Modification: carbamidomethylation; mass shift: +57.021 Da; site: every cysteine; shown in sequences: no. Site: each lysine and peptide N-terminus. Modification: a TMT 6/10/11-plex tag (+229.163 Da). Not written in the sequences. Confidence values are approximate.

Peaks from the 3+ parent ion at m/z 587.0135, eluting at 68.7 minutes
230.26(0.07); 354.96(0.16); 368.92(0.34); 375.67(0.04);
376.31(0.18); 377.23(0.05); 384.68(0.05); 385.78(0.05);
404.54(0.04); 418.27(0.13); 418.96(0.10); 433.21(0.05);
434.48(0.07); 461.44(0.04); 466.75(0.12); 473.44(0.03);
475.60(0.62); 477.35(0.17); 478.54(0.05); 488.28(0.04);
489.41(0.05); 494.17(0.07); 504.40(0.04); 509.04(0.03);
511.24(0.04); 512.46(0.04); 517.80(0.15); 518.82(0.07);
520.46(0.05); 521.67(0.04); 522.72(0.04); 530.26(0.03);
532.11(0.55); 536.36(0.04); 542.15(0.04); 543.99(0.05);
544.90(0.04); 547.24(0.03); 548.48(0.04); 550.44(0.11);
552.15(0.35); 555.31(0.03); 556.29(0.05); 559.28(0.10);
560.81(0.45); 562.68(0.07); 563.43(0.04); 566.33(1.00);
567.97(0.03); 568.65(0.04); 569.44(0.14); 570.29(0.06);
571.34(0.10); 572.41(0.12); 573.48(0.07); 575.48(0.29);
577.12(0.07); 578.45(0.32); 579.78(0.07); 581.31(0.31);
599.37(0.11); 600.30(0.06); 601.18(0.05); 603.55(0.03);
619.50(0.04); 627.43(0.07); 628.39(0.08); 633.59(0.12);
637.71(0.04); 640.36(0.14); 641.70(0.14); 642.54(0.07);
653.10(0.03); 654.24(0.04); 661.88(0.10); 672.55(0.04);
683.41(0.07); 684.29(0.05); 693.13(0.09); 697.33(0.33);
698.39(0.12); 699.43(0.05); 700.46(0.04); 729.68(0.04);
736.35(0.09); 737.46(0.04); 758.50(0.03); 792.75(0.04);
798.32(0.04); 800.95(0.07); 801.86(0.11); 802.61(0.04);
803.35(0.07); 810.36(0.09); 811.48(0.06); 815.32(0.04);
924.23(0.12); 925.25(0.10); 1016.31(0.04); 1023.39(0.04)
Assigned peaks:
m/z 376.31: y1
m/z 477.35: y2
m/z 640.36: y3
m/z 697.33: y4
m/z 810.36: y5
m/z 599.37: b4
m/z 736.35: b5
m/z 368.92: b5++
m/z 418.27: b6++
m/z 475.60: b7++
m/z 532.11: b8++
m/z 560.81: b9++
m/z 641.70: b10++
m/z 571.34: a4
m/z 466.75: b7-NH3++ or b7-H2O++
m/z 377.23: y1 isotope
m/z 478.54: y2 isotope
m/z 600.30: b4 isotope
m/z 698.39: y4 isotope
m/z 737.46: b5 isotope
Possible sequences: {"AINAHVNLGYTK": "99%"}
Elemental formula: C74[13C]8H133N19[15N]2O21; Monoisotopic mass: 1758.0194 Da; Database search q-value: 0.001; From protein: Protein NipSnap homolog 3B (NIPSNAP3B, Q9BS92); Organism: Homo sapiens; Precursor neutral mass: 1758.019 Da; Residues the ladder does not order: A1-A4

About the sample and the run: Sample source (organism): Homo sapiens. Sample details: run type: fraction series; material: hiPSC-derived pancreatic endocrine cells and adult pancreatic islets (mixed in TMT pool); extract: basic pH reversed-phase peptide fraction. Proteolysis: trypsin. The fragmentation method was CID, and the measurements were made on Orbitrap Fusion. Low-resolution MS/MS; allow 0.5 m/z on fragment masses.